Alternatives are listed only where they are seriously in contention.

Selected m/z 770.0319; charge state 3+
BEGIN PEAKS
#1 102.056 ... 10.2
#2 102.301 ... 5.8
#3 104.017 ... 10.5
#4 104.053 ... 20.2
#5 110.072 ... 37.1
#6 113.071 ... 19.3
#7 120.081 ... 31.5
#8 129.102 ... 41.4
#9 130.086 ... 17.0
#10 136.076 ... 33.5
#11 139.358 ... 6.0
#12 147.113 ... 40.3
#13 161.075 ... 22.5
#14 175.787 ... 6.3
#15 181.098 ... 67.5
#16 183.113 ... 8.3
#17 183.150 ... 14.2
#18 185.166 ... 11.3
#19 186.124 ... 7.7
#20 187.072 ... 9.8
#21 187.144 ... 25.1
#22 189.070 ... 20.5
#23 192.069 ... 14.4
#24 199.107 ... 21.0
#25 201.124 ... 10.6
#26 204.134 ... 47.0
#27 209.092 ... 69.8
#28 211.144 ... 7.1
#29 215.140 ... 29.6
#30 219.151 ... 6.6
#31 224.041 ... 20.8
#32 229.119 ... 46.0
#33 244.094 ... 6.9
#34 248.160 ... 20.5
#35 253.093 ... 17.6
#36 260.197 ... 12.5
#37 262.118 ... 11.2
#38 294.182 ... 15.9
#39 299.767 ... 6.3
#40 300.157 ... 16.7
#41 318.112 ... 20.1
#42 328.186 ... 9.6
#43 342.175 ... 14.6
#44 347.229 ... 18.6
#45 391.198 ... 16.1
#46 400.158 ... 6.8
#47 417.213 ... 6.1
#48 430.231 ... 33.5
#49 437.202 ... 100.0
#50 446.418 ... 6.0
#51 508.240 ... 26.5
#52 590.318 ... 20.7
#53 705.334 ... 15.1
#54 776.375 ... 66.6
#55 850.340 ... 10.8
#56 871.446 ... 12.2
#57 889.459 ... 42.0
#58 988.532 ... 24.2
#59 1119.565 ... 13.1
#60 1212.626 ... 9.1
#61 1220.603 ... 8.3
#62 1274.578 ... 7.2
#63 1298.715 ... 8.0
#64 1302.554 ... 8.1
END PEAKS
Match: EPIDAYFDHTMVIADNESLK
Est. probability: 0.99
Not ruled out: none
Chemical formula: C102H154N24O35S; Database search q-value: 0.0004; From protein: Glycine--tRNA ligase beta subunit (glyS, P54381); Position in protein: 634-653; Protein's organism: Bacillus subtilis; Neutral mass: 2307.074 Da
What each peak is: 437.202 = b4-H2O, 209.092 = b2-H2O, 776.375 = y7, 229.119 = internal-ID, 889.459 = y8, 129.102 = y1-H2O, 147.113 = y1, 110.072 = H immonium, 136.076 = Y immonium, 120.081 = F immonium, 508.240 = b5-H2O, 988.532 = y9, 199.107 = a2, 590.318 = y5, 104.053 = M immonium, 347.229 = y3, 253.093 = internal-DH, 130.086 = y1-NH3, 300.157 = internal-IDA, 705.334 = y6, 183.150 = internal-PI-CO, 1119.565 = y10, 260.197 = y2, 871.446 = y8-H2O, 201.124 = internal-SL, 102.056 = a1, 187.072 = internal-DA, 183.113 = internal-SL-H2O, 1220.603 = y11, 1302.554 = b11-H2O, 211.144 = internal-PI, 244.094 = internal-NE, 400.158 = internal-FDH

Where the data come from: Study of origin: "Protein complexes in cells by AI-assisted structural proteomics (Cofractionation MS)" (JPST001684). Taxon: Bacillus subtilis subsp. subtilis str. 168. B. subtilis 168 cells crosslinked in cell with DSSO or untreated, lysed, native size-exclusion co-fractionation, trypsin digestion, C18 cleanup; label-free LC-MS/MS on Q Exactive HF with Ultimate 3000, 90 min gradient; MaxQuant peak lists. Proteins were proteolysed with trypsin.